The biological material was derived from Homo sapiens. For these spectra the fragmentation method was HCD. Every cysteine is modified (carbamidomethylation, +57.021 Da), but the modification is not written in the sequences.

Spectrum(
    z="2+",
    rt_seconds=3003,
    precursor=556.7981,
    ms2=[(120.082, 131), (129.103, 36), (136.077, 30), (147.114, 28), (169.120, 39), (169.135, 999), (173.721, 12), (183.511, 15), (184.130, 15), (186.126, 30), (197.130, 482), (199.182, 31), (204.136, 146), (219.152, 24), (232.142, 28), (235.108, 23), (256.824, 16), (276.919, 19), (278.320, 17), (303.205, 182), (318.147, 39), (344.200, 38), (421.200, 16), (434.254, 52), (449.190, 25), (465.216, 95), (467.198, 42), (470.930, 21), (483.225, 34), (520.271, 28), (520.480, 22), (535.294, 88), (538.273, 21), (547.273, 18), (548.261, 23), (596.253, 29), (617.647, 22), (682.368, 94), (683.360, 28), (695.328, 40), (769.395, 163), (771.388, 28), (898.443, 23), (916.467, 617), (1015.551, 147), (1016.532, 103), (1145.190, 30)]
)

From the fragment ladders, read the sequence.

Neutral mass 1111.582 Da (precursor m/z 556.7981, 2+).

y series read C-terminus first; origin at water plus a proton (19.018):
y1 147.114: +128.096 = K
y2 204.136: +57.022 = G
y3 303.205: +99.069 = V
y5 535.294: +232.089 = possibly M + T
y6 682.368: +147.074 = F
y7 769.395: +87.027 = S
y8 916.467: +147.072 = F
The gap from the last y ion to the whole peptide (MH+) is 196.12, which corresponds to possibly P + V

Take a proton (1.007) as the start and read the b series from the N-terminus:
b2 197.130: +196.123 = possibly P + V
b3 344.200: +147.070 = F

Reading, N- to C-terminus: [196.123]FSF[232.089]VGK (unresolved stretches are given as masses).

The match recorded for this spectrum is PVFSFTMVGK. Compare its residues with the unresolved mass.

PV accounts for the 196.123 gap (calc. 196.121).
TM accounts for the 232.089 gap (calc. 232.088).
Whole peptide: calculated 1111.574 Da, measured 1111.582.

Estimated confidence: 0.99
Assigned peaks: imm F = 120.082, y1-H2O = 129.103, y1 = 147.114, a2 = 169.135, y2-H2O = 186.126, b2 = 197.130, y2 = 204.136, int(FS) = 235.108, y3 = 303.205, b3 = 344.200, int(SFTM) = 467.198, int(FSFT) = 483.225, y5 = 535.294, y6 = 682.368, y7 = 769.395, y8 = 916.467